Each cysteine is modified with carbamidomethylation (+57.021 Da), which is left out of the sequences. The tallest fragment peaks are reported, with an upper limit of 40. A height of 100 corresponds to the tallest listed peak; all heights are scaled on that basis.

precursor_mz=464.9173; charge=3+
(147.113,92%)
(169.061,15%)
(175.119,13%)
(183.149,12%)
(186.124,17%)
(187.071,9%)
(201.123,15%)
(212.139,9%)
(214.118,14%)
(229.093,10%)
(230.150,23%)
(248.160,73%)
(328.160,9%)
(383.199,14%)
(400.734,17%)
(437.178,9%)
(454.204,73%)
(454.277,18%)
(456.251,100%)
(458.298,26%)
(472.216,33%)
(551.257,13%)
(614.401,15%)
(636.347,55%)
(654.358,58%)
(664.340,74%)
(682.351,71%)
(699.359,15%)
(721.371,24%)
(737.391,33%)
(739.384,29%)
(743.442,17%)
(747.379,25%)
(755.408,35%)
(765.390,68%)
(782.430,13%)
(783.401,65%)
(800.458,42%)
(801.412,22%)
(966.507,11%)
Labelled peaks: 147.11 y(1) | 186.12 a(2) | 214.12 b(2) | 328.16 b(3) | 454.28 y(4) | 966.51 y(9)
Proposed sequence: VNNVNGNQVGHLK [very likely, 90%]
Modified residues: none; Chemical formula: C58H97N21O19; Precursor error: +2.2 ppm; Share of listed intensity explained: 12%; Bonds covered: 5 of 12; Protein: Helicase-like transcription factor (HLTF, Q14527); Residues: 100-112; Species: Homo sapiens; Observed mass: 1391.730 Da; Order taken from the database: V1-N2, N5-V9, G10-L12

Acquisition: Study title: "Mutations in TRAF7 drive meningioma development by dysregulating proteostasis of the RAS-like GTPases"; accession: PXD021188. This one is from Homo sapiens. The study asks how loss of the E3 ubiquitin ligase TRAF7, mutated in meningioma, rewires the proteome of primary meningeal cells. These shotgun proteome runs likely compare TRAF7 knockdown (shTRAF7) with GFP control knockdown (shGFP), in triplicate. Conditions of this sample: material: primary meningeal cells; extract: tryptic digest, total proteome. The proteins were cleaved with trypsin. Mass spectrometer used: Q Exactive HF.